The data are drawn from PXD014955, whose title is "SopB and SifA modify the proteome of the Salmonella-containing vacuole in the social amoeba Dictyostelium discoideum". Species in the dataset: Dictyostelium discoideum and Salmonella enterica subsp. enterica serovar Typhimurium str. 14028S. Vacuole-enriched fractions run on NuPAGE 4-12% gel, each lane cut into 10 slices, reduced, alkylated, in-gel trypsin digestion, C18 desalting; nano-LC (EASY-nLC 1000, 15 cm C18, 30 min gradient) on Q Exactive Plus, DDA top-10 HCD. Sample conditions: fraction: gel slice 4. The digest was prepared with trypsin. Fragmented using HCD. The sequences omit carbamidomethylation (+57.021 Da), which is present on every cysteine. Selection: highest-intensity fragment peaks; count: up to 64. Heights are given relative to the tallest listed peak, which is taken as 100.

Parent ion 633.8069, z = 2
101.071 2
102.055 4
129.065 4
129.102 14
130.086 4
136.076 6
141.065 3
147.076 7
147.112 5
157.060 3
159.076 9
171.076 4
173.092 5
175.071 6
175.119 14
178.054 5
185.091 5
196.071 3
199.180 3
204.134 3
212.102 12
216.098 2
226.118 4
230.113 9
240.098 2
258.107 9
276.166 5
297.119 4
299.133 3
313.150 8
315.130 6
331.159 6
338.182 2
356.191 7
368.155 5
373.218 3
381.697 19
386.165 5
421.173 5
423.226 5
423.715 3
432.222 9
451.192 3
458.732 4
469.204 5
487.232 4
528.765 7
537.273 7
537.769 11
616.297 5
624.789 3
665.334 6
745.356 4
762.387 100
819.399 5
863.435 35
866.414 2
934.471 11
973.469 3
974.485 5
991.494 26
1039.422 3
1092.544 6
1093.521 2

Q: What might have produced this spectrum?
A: SSTGATPQNFTR
Match probability: 99%

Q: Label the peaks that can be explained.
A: 101.07 (Imm-Q), 129.07 (int(GA)), 141.07 (int(TG-H2O)), 147.08 (a2), 157.06 (b2-H2O), 159.08 (int(TG)), 173.09 (int(AT)), 175.07 (b2), 175.12 (y1), 212.10 (int(TGA-H2O)), 226.12 (int(PQ)), 230.11 (int(TGA)), 258.11 (b3-H2O), 276.17 (y2), 315.13 (b4-H2O), 331.16 (int(TGAT)), 381.70 (y6++), 386.17 (b5-H2O), 432.22 (y7++), 458.73 (y8-H2O++), 487.23 (int(PQNF)), 537.27 (y4), 537.77 (y10-H2O++), 665.33 (y5), 745.36 (y6-NH3), 762.39 (y6), 863.44 (y7), 934.47 (y8), 991.49 (y9), 1092.54 (y10)

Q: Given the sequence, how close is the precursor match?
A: The m/z should be 633.8073 in theory, so the error is -0.6 ppm.

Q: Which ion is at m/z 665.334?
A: The signal at m/z 665.334 is annotated y5: the last 5 residues (QNFTR), charge 1+.

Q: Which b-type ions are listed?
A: b2.

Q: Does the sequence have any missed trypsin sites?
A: It has none.